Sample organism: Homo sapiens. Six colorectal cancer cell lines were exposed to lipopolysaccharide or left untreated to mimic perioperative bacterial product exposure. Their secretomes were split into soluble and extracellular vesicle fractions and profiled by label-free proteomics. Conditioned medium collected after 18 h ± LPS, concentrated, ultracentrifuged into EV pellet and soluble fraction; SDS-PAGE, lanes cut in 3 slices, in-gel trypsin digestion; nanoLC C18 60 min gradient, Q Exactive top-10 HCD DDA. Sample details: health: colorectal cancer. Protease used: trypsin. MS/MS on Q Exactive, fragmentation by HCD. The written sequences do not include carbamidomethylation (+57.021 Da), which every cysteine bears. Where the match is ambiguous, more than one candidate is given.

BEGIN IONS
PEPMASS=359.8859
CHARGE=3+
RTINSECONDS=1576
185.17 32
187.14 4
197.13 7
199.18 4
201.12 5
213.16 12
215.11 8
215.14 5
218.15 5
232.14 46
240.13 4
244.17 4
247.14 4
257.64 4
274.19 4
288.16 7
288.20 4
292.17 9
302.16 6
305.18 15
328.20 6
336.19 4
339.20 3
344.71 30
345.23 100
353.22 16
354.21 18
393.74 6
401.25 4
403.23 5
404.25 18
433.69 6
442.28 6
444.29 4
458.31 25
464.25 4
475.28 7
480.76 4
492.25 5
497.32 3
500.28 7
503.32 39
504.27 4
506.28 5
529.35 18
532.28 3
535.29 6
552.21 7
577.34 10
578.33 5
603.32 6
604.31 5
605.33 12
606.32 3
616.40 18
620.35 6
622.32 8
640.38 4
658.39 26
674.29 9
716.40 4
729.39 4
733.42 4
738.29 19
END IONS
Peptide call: KYKEALLGR
Match confidence: 0.99
Also possible: none
PTMs: none
Molecular formula: C49H84N14O13
Error: +1.5 ppm
Bond coverage: 7 of 8
Protein: Rho GDP-dissociation inhibitor 1 (ARHGDIA, P52565)
Protein positions: 50-58
Species: Homo sapiens
Order not shown by the fragments: G8-R9
Matched peaks: y3 = 345.23, y2 = 232.14, y6 = 658.39, y4 = 458.31, p-NH3(3+) = 354.21, y5 = 529.35, b2 = 292.17, y2-NH3 = 215.11, y8(2+) = 475.28, y7(2+) = 393.74, b5-NH3(2+) = 302.16, b5 = 620.35, y3-NH3 = 328.20, b5-NH3 = 603.32, internal YKEA = 492.25, b3-NH3 = 403.23, y6-H2O = 640.38, b6-NH3 = 716.40, b6 = 733.42, b4-NH3 = 532.28